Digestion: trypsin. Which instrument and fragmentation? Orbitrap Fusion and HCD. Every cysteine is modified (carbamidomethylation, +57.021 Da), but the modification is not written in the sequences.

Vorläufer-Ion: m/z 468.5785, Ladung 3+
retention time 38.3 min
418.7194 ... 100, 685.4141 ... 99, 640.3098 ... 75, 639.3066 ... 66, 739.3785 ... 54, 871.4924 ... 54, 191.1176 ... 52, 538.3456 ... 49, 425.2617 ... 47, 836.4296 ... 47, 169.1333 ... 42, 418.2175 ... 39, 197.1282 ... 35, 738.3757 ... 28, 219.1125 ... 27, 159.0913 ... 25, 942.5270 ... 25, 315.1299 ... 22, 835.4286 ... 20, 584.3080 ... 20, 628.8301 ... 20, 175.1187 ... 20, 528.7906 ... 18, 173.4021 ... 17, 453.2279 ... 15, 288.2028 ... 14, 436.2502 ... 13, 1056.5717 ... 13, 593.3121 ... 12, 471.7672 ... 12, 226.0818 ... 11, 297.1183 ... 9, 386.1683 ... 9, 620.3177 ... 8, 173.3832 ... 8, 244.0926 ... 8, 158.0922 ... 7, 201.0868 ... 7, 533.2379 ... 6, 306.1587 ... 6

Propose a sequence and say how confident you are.
* FAENAWFIHLR, probability 99%

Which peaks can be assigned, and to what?
| m/z | ion |
|---|---|
| 158.0922 | y1-NH3 |
| 159.0913 | immonium W |
| 175.1187 | y1 |
| 191.1176 | a2 |
| 201.0868 | internal AE |
| 219.1125 | b2 |
| 226.0818 | internal EN-H2O |
| 244.0926 | internal EN |
| 288.2028 | y2 |
| 297.1183 | internal AEN-H2O |
| 315.1299 | internal AEN |
| 386.1683 | internal AENA |
| 425.2617 | y3 |
| 436.2502 | y6(2+) |
| 471.7672 | y7(2+) |
| 528.7906 | y8(2+) |
| 533.2379 | b5 |
| 538.3456 | y4 |
| 584.3080 | y9-H2O(2+) |
| 593.3121 | y9(2+) |
| 620.3177 | y10-NH3(2+) |
| 628.8301 | y10(2+) |
| 685.4141 | y5 |
| 871.4924 | y6 |
| 942.5270 | y7 |
| 1056.5717 | y8 |

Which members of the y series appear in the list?
y1, y2, y3, y4, y5, y6, y7, y8, y9 and y10.